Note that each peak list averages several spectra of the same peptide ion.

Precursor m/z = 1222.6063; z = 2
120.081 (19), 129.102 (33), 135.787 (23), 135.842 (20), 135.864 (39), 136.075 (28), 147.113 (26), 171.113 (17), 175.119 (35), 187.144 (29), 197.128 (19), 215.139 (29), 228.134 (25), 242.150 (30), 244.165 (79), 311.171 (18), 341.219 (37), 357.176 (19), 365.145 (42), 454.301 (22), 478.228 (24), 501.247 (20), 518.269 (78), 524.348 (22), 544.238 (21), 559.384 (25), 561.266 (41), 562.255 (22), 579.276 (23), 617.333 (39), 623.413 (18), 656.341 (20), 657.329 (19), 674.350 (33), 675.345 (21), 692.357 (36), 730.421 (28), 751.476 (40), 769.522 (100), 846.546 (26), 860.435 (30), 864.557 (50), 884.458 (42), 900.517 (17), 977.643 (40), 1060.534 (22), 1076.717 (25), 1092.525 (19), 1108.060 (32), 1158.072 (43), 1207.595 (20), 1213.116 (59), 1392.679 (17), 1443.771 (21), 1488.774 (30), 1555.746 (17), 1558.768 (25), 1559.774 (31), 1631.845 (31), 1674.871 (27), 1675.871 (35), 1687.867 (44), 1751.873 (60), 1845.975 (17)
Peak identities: 120.081 = imm(F) | 129.102 = y1-H2O+ | 136.075 = imm(Y) | 147.113 = y1+ | 187.144 = a2+ | 197.128 = b2-H2O+ | 215.139 = b2+ | 244.165 = y2+ | 365.145 = SYN internal | 478.228 = ISYN internal | 561.266 = b5-H2O+ | 562.255 = b5-NH3+ | 579.276 = b5+ | 674.350 = b6-H2O+ | 675.345 = b6-H2O+ M+1 | 692.357 = b6+ | 1060.534 = y9+ | 1207.595 = y10+
Potential peptides:
1. TISYNLPVYN[Deamidated]AFGM[Oxidation]IEQEIPK	moderate
2. TISYN[Deamidated]LPVYNAFGM[Oxidation]IEQEIPK	very weak
Positional isomers that this scan does not fully resolve.
Protein: Curved DNA-binding protein (cbpA, P36659); Protein's organism: Escherichia coli

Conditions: The origin of the sample is Escherichia coli. MS/MS fragmentation: HCD.